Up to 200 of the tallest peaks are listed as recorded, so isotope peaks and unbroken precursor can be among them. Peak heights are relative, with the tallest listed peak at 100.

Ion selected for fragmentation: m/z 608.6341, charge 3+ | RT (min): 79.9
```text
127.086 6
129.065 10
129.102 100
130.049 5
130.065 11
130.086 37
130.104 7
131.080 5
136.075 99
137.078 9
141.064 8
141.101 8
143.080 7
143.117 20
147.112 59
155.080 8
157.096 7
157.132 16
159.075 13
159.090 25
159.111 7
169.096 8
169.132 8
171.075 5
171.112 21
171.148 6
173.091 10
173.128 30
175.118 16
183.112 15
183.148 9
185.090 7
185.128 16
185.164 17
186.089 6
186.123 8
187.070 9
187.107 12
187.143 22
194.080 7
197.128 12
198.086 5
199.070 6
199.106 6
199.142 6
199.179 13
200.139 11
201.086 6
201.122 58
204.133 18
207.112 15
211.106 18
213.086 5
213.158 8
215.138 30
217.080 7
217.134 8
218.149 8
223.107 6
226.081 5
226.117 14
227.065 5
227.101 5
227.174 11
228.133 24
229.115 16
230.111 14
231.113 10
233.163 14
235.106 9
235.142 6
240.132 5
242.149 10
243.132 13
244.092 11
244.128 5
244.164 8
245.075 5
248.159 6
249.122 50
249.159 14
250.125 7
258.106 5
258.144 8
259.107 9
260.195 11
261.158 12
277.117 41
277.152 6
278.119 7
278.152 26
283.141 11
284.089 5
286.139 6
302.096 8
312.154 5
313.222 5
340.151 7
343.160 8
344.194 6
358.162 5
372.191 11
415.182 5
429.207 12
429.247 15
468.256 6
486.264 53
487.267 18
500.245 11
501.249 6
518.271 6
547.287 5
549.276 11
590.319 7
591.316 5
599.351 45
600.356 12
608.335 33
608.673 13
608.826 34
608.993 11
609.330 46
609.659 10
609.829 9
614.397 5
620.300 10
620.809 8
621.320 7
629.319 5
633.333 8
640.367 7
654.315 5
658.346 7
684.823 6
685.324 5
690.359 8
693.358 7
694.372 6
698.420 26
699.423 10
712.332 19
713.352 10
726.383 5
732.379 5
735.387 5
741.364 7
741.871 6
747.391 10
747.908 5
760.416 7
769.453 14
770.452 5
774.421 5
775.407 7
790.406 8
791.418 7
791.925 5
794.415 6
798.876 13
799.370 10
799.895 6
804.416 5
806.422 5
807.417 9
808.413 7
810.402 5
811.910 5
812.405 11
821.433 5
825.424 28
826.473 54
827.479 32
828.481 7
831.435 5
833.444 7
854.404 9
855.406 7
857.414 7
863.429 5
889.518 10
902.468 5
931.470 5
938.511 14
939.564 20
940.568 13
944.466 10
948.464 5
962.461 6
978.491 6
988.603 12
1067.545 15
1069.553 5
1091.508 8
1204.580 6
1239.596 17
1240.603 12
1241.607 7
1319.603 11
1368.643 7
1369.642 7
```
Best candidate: VQDLEGDEILYRDMK, probability 0.99
Formula: C78H126N20O28S | Theoretical neutral mass: 1822.8771 Da | Observed mass: 1822.880 Da | Order not fixed by the main ion series: V1-Q2, G6-D7, R12-D13
Peaks accounted for:
| m/z | ion |
|---|---|
| 129.102 | y1-H2O |
| 136.075 | imm(Y) |
| 147.112 | y1 |
| 130.086 | y1-NH3 |
| 825.424 | y6 |
| 278.152 | y2 |
| 228.133 | b2 |
| 712.332 | y5 |
| 211.106 | b2-NH3 |
| 1239.596 | y10 |
| 1067.545 | y8 |
| 938.511 | y7 |
| 798.876 | y13(2+) |
| 1240.603 | y10 13C |
| 200.139 | a2 |
| 549.276 | y4 |
| 620.300 | y10(2+) |
| 137.078 | imm(Y) 13C |
| 807.417 | y6-H2O |
| 302.096 | int. EGD |
| 343.160 | b3 |
| 1368.643 | y11 |
| 1241.607 | y10 13C2 |
| 741.364 | y12(2+) |
| 1369.642 | y11 13C |
| 741.871 | y12(2+) 13C |
| 684.823 | y11(2+) |
| 415.182 | int. DLEG |
| 685.324 | y11(2+) 13C |
| 284.089 | int. EGD-H2O |

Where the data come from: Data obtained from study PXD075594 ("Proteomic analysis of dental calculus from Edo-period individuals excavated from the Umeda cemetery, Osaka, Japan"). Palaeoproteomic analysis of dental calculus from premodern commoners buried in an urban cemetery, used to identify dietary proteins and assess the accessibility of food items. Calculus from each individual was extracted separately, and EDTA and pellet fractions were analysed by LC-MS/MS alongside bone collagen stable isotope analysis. Recorded for this sample: organism: Homo sapiens; material: dental calculus (archaeological). The sample was digested using trypsin. Instrument and fragmentation method: Q Exactive Plus, HCD.